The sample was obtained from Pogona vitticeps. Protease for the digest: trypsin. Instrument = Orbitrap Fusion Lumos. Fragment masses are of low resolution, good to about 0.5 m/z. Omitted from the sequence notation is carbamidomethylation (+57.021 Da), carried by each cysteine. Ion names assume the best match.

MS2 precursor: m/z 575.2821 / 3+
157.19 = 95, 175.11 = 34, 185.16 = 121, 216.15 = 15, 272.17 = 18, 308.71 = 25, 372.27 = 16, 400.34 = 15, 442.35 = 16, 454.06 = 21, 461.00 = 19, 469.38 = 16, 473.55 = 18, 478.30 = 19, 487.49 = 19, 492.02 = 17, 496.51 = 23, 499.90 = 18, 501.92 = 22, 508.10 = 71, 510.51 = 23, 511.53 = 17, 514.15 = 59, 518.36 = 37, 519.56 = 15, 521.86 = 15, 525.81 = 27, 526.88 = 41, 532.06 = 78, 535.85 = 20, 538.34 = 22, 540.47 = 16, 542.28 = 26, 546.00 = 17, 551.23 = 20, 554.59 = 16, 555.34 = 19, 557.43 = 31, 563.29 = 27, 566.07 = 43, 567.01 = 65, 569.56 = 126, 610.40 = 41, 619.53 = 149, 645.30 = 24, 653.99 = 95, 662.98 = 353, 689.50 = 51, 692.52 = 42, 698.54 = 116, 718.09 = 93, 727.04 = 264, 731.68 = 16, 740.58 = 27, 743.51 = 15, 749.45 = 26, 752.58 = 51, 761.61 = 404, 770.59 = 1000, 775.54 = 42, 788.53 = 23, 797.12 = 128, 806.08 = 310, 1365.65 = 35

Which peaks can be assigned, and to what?
y1 +R = 175.11; y4^2 +ERR = 308.71; y12^2 = 662.98; y13^2 +A = 698.54; y14^2 +G = 727.04; y15^2 +S = 770.59; y15^3 = 514.15; y16^2 +A = 806.08; b2 +LA = 185.16; b11^2 = 454.06; b16^2 = 775.54; y10-H2O^2 = 567.01; y12-H2O^2 = 653.99; y14-H2O^2 = 718.09; y15-H2O^2 = 761.61; y16-H2O^2 = 797.12; a2 or y1-H2O = 157.19; y11^2 or b14^2 = 619.53; precursor-H2O^3 = 569.56

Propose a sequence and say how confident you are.
LASGASSSASSSDERRR
Estimated confidence: almost certain, 99%

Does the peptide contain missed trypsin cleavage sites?
2 found, after R15 and R16.

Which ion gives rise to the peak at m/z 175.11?
The ion observed at m/z 175.11 is y1. It represents the last residue (R), charge 1+.